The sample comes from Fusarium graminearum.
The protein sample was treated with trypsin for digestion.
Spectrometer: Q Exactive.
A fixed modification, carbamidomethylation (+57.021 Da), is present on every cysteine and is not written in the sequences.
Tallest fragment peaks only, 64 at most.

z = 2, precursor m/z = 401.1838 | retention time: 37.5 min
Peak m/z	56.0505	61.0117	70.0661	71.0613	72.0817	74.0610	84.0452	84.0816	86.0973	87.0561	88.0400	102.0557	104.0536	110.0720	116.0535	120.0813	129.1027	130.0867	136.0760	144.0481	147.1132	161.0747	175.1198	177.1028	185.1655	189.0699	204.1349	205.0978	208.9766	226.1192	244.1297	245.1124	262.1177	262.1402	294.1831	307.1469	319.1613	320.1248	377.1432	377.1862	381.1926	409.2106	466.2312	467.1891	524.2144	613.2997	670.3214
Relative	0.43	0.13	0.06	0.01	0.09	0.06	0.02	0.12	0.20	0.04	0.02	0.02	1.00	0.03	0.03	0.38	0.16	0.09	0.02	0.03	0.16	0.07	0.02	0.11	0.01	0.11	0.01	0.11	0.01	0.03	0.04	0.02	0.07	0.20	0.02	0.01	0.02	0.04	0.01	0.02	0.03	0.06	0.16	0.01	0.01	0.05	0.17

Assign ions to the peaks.
147.1132  y1 +K
262.1402  y2 +D
409.2106  y3 +F
466.2312  y4 +G
613.2997  y5 +F
670.3214  y6 +G
189.0699  b2 +MG
129.1027  y1-H2O
130.0867  y1-NH3
244.1297  y2-H2O
245.1124  y2-NH3
161.0747  a2
177.1028  internal GF-CO
205.0978  internal GF
262.1177  internal GFG
320.1248  internal GFD
84.0816  immonium K-NH3
88.0400  immonium D
104.0536  immonium M
120.0813  immonium F

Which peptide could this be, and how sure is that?
MGFGFDK [confident]

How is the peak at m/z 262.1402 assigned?
Assignment for m/z 262.1402: y2, i.e. the last 2 residues (DK), charge 1+.

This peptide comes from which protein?
Uncharacterized protein (FUG_LOCUS237214, A0A4E9DFZ7, Gibberella zeae), residues 624 to 630.

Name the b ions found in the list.
b2.